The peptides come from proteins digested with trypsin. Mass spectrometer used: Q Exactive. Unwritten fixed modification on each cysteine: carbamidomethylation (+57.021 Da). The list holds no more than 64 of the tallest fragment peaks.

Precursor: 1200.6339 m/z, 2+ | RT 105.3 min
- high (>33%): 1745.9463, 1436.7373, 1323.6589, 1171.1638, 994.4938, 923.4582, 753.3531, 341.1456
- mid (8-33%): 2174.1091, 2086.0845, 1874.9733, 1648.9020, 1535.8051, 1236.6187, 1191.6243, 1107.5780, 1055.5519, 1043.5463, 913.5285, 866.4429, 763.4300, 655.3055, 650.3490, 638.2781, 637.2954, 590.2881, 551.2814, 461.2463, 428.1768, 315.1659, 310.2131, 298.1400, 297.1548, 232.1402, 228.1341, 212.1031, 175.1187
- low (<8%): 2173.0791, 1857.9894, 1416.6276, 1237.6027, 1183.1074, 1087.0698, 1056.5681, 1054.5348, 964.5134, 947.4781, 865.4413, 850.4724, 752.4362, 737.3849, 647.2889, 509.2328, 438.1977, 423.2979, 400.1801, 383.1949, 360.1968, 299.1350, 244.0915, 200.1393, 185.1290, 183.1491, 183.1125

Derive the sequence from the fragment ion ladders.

Given a precursor m/z of 1200.6339 and a charge of 2+, the neutral mass equals 2399.253 Da.

The y series goes from the C-terminus, and its starting value is water plus a proton (19.018):
y1 175.1187: +156.1009 = R
y2 232.1402: +57.0215 = G
y3 360.1968: +128.0566 = Q
y4 461.2463: +101.0495 = T
y5 590.2881: +129.0418 = E
y6 753.3531: +163.0650 = Y
y7 866.4429: +113.0898 = L/I
y8 923.4582: +57.0153 = G
y9 994.4938: +71.0356 = A
y10 1107.5780: +113.0842 = L/I
y11 1236.6187: +129.0407 = E
y12 1323.6589: +87.0402 = S
y13 1436.7373: +113.0784 = L/I
y14 1535.8051: +99.0678 = V
y15 1648.9020: +113.0969 = L/I
y16 1745.9463: +97.0443 = P
y17 1874.9733: +129.0270 = E
y19 2086.0845: +211.1112 = a gap that fits N + P (order open)
Step from the final y ion to the whole peptide (MH+): 314.18 = a gap that fits K + W (order open)

Series: b; read from: N-terminus; start: a proton (1.007):
b2 228.1341: +227.1268 = a gap that fits A + R, or L/I + N, or Q + V (order open)
b3 315.1659: +87.0318 = S
b ion 655.3055: +340.1396 = a stretch that the mass alone does not identify
b ion 865.4413: +210.1358 = a gap that fits L/I + P (order open)
b ion 964.5134: +99.0721 = V

The steps fix [227.1268 Da]S[211.1112 Da]EPLVLSELAGLYETQGR, where a mass stands for residues that they leave open. L = Leu or Ile.

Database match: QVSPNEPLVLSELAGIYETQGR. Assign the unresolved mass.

- QV: calculated 227.127, observed 227.1268
- PN: calculated 211.096, observed 211.1112
Peptide mass: 2399.233 Da (calculated).

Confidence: 90%
Fragment ions: y(16) 1745.9463 | y(13) 1436.7373 | y(12) 1323.6589 | y(8) 923.4582 | internal PNE 341.1456 | y(9) 994.4938 | y(6) 753.3531 | y(14) 1535.8051 | b(6)-NH3 638.2781 | prec-H2O(2+) 1191.6243 | internal SPNE 428.1768 | y(10) 1107.5780 | internal PN 212.1031 | y(19)(2+) 1043.5463 | y(11) 1236.6187 | y(4) 461.2463 | y(19) 2086.0845 | internal PNEPLV 650.3490 | b(2) 228.1341 | y(5) 590.2881 | y(1) 175.1187 | internal PLV 310.2131 | b(3) 315.1659 | b(6) 655.3055 | internal PNEPL 551.2814 | y(2) 232.1402 | y(15) 1648.9020 | y(17) 1874.9733 | y(7) 866.4429 | b(6)-H2O 637.2954 | b(3)-NH3 298.1400 | b(3)-H2O 297.1548 | b(9)-NH3 947.4781 | a(2) 200.1393 | y(20)(2+) 1087.0698 | b(9) 964.5134 | y(3) 360.1968 | internal SPN 299.1350 | b(5)-NH3 509.2328 | internal NE 244.0915 | internal PLVL 423.2979 | internal PNEP 438.1977 | internal LA 185.1290 | b(8) 865.4413